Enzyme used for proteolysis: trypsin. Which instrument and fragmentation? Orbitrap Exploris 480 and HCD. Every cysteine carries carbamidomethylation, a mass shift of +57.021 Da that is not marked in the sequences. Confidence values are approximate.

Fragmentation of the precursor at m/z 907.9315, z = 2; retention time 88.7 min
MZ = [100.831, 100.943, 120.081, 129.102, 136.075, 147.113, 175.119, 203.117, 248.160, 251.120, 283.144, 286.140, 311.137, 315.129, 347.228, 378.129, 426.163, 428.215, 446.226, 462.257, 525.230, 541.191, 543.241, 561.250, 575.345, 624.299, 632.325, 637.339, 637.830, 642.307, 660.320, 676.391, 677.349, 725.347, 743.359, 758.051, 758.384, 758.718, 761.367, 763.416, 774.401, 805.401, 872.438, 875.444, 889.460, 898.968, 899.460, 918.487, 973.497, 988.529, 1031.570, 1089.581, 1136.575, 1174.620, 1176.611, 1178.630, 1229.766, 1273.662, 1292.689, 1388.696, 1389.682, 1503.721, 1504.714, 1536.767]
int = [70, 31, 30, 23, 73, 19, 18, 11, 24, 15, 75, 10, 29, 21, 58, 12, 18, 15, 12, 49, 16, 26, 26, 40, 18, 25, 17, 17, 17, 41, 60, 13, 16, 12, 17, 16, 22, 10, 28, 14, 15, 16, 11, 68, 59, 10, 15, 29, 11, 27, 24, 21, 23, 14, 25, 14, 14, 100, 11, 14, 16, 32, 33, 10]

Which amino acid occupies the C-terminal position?
Lysine, symbol K.

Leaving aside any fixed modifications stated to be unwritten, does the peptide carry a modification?
No modifications to list.

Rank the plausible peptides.
FMDENFLLQTETAQK
Chance of being right: 98%
Other possibilities: none found

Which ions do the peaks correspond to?
- 147.113: y_1 +K
- 677.349: y_6
- 805.401: y_7 +Q
- 918.487: y_8 +L
- 1031.570: y_9 +L
- 1178.630: y_10 +F
- 1292.689: y_11 +N
- 1536.767: y_13 +DE
- 129.102: y_1-H2O
- 660.320: y_6-NH3
- 637.830: y_11-H2O++
- 251.120: a_2
- 120.081: imm. F
Likely co-fragmented peptide: YFDDPSTITEEEVLR, charge 2, m/z 907.43; its peaks: y_1 175.119, b_2 311.137, b_3 426.163, b_4 541.191, y_6 774.401, y_7 875.444, y_8 988.529, y_9 1089.581, y_10 1176.611, y_11 1273.662, y_12 1388.696, y_13 1503.721